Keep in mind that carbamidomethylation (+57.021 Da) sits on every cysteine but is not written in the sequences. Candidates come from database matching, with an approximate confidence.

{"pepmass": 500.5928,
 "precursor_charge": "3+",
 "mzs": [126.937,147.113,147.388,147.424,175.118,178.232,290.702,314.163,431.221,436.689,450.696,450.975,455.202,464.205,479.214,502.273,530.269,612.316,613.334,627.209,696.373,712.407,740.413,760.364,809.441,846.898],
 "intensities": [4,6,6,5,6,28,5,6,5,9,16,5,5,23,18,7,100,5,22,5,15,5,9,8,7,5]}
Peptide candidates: {"RGTTGGPLM[+15.9949]TDHLK": "strong, 90%"}
Theoretical neutral mass: 1498.7562 Da; Intensity explained: 53%; Bonds covered: 5 of 13; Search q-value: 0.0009; Observed mass: 1498.757 Da; Residues the ladder does not order: R1-G6, T10-L13
Fragment assignments:
y1: 147.113
y5: 613.334
y6: 760.364
b6: 530.269
b7(2+): 314.163
b8: 740.413
y6-CH4SO: 696.373
a6: 502.273
a8: 712.407

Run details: The study covers Spodoptera frugiperda and Trichoplusia ni. Proteogenomic resource study building genome assemblies and gene predictions for the insect cell lines Sf21 (Spodoptera frugiperda) and High Five (Trichoplusia ni). Deep proteomes of each cell line were acquired to validate predicted genes; there is no experimental treatment. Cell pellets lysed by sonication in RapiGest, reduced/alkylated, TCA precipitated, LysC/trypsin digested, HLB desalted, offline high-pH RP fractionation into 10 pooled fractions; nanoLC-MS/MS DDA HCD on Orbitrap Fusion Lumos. Experimental condition: strain: High Five; material: cells; extract: tryptic peptides, high pH reversed-phase prefractionated; method: MaxQuant Andromeda peak list, HCD FTMS. Digestion: trypsin. These are deconvoluted peaks, so an ion of higher charge, the precursor included, can appear at its 1+ m/z.